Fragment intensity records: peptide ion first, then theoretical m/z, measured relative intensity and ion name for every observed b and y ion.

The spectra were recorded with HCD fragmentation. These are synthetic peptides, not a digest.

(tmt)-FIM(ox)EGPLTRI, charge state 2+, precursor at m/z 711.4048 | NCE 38
* 132.102, 2 y1
* 288.203, 16 y2
* 377.239, 100 b1
* 389.251, 7 y3
* 490.323, 53 b2
* 502.335, 2 y4
* 599.388, 11 y5
* 637.358, 11 b3
* 645.858, 9 b9^2
* 656.409, 98 y6
* 766.401, 14 b4
* 785.452, 17 y7
* 823.422, 26 b5
* 932.487, 6 y8
* 1033.559, 5 b7
* 1045.571, 6 y9

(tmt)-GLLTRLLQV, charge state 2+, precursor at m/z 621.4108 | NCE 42
* 118.086, 6 y1
* 246.145, 14 y2
* 287.192, 32 b1
* 359.229, 4 y3
* 385.758, 75 b5^2
* 400.276, 54 b2
* 442.300, 20 b6^2
* 472.313, 1 y4
* 498.842, 25 b7^2
* 513.360, 100 b3
* 562.871, 27 b8^2
* 614.407, 29 b4
* 628.414, 7 y5
* 729.462, 13 y6
* 770.509, 2 b5
* 842.546, 14 y7
* 955.630, 8 y8
* 996.677, 2 b7

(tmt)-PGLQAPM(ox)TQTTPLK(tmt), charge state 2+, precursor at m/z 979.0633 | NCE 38
* 327.223, 1 b1
* 376.276, 64 y1
* 384.244, 33 b2
* 489.360, 5 y2
* 497.328, 46 b3
* 586.413, 100 y3
* 625.387, 83 b4
* 687.460, 18 y4
* 696.424, 52 b5
* 788.508, 9 y5
* 793.477, 2 b6
* 916.567, 9 y6
* 940.512, 1 b7
* 1017.614, 4 y7
* 1041.560, 2 b8
* 1261.702, 2 y9

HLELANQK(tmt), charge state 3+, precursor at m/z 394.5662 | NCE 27
* 251.150, 30 b2
* 252.671, 2 y2^2
* 282.661, 5 b5^2
* 309.692, 4 y3^2
* 376.276, 100 y1
* 380.193, 36 b3
* 493.277, 72 b4
* 504.334, 22 y2
* 564.314, 32 b5
* 618.377, 5 y3
* 678.357, 6 b6